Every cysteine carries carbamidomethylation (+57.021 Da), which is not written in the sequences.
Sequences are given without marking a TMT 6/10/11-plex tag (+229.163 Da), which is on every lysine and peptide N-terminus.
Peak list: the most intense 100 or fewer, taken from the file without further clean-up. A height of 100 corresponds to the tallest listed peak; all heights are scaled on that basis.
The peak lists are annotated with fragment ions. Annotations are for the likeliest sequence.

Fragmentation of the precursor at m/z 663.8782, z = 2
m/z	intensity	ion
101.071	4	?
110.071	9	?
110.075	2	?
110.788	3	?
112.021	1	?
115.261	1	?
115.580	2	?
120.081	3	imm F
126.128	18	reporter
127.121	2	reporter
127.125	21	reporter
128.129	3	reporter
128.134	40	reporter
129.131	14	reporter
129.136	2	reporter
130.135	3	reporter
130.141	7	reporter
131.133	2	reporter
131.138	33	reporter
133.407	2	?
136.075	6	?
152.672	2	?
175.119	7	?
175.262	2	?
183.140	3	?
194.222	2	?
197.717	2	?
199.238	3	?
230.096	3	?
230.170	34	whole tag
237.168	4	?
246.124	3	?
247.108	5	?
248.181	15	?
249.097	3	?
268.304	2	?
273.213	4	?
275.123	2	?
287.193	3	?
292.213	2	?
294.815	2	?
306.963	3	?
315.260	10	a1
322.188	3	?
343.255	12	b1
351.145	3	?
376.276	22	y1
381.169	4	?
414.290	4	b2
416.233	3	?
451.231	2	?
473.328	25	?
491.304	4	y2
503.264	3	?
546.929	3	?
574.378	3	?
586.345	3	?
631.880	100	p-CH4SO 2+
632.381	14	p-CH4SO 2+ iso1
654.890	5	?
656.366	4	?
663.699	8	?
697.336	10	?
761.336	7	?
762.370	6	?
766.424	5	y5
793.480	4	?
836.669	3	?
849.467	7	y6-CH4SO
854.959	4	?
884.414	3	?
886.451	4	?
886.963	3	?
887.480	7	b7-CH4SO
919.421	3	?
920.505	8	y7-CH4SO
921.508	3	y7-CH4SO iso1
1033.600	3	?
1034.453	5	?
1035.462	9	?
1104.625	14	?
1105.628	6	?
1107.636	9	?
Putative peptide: IAM[+15.9949]GAFDK (confidence 0.90)
Modified residues: oxidation on M3
Calculated mass: 1325.7419 Da
Share of listed intensity explained: 59%
Bonds covered: 5 of 7
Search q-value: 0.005
Protein: Medium-chain specific acyl-CoA dehydrogenase, mitochondrial (ALDH1A3, A0ABI7Y1A1)
Residues: 332-339
Organism: Felis catus
Neutral mass: 1325.742 Da

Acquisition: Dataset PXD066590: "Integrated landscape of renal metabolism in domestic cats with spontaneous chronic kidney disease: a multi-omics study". Biological source: Felis catus. Recorded for this sample: material: kidney medulla. The digest was prepared with trypsin. Which instrument? Orbitrap Fusion Lumos.